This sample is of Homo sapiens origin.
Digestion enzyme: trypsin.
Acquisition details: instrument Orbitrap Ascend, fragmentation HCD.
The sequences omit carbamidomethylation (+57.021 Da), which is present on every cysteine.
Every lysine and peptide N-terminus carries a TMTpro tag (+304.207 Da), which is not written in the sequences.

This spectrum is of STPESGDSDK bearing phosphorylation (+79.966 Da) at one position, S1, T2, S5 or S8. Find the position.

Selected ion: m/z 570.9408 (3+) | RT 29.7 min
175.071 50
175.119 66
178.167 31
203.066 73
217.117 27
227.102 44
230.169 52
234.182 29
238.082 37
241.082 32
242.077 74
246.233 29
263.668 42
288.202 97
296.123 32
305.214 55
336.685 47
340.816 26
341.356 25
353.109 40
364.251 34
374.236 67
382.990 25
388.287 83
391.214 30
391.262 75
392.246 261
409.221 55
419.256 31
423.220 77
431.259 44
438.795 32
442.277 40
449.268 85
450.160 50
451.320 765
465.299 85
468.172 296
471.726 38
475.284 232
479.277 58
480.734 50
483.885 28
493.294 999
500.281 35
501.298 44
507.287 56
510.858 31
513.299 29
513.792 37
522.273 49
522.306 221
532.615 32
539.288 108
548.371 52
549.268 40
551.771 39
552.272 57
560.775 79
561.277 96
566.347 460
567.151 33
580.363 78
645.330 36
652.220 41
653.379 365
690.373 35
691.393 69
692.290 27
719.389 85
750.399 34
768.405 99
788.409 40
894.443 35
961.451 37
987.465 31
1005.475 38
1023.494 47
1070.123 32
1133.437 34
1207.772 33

The modification resides on S5; written in full, STPES[Phospho]GDSDK. Evidence: b2+ at 493.294 and b4+ at 719.389. Fits S5. Does not fit T2. Looking at y3+ at 653.379 and y4+ at 768.405, the match is with S5, not with S8. Judged by b1+ at 392.246, b2+ at 493.294 and b4+ at 719.389, the fit is to S5 and not to S1.

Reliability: almost certain
Peak labels: int. DS-CO (175.071), int. DS (203.066), int. PE (227.102), intact tag (305.214), a1+ (364.251), b1+ (392.246), y1+ (451.320), a2+ (465.299), b2-H2O+ (475.284), b2+ (493.294), y8-H3PO4++ (560.775), y8-H3PO4++ M+1 (561.277), y2+ (566.347), y3+ (653.379), a4+ (691.393), b4+ (719.389), y4-H2O+ (750.399), y4+ (768.405), b5-H3PO4+ (788.409), y6-H3PO4+ (894.443), y7-H3PO4+ (1023.494)